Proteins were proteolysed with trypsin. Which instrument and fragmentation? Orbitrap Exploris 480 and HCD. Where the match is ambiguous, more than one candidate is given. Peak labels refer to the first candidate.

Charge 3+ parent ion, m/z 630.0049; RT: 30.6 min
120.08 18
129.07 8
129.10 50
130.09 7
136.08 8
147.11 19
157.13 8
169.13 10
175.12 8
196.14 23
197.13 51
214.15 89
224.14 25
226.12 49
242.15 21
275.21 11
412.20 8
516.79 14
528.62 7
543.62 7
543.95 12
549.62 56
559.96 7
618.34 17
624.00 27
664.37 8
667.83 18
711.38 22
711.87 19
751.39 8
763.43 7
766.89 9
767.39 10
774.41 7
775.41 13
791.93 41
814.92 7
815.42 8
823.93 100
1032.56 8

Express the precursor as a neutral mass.
1886.993 Da, obtained as 3 × (m/z − 1.00728).

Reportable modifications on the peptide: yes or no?
The answer is yes: oxidation on M12.

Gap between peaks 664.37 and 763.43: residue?
The spacing of 99.06 matches valine (V), whose residue mass is 99.07.

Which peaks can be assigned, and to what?
y1 (147.11) | y2 (275.21) | y5 (664.37) | y6 (763.43) | y10(2+) (618.34) | y11(2+) (711.38) | y12(2+) (775.41) | y13(2+) (823.93) | y13(3+) (549.62) | b2 (242.15) | y1-H2O (129.10) | y1-NH3 (130.09) | y12-NH3(2+) (766.89) | y13-CH4SO(2+) (791.93) | y13-H2O(2+) (814.92) | y13-NH3(2+) (815.42) | b2-H2O (224.14) | a2 (214.15) | p-H2O(3+) (624.00) | internal PQ (226.12) | y12-NH3(2+) iso1 (767.39)

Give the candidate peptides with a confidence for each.
QLPQWTENKVEM(ox)IKK - very high